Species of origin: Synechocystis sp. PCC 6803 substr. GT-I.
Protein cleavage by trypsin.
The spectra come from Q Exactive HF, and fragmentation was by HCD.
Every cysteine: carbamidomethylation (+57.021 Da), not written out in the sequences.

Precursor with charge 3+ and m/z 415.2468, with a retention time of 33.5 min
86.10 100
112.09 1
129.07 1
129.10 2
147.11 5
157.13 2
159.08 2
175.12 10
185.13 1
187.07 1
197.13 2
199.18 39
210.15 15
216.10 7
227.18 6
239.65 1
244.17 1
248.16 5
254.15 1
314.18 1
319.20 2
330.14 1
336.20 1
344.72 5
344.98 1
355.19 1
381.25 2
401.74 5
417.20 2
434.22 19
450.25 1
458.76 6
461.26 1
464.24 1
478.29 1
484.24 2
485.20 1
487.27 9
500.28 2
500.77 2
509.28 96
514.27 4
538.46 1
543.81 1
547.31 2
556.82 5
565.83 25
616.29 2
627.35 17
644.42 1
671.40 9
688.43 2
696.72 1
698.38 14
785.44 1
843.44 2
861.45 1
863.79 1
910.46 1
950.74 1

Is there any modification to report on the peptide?
No, none to report.

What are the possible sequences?
LITNNPIFRR
Match confidence: near certain
Other possibilities: none

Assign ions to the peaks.
86.10 is imm L/I, 509.28 is y8^2, 199.18 is a2, 565.83 is y9^2, 175.12 is y1, 671.40 is y5-17, 216.10 is internal TN, 458.76 is y7^2, 227.18 is b2, 401.74 is y6^2, 344.72 is y5^2, 556.82 is y9-18^2, 500.77 is y8-17^2, 688.43 is y5, 500.28 is y8-18^2, 330.14 is internal TNN, 785.44 is y6-17, 112.09 is imm R-17, 461.26 is y3-17, 478.29 is y3, 239.65 is y3^2, 450.25 is y7-17^2, 336.20 is y5-17^2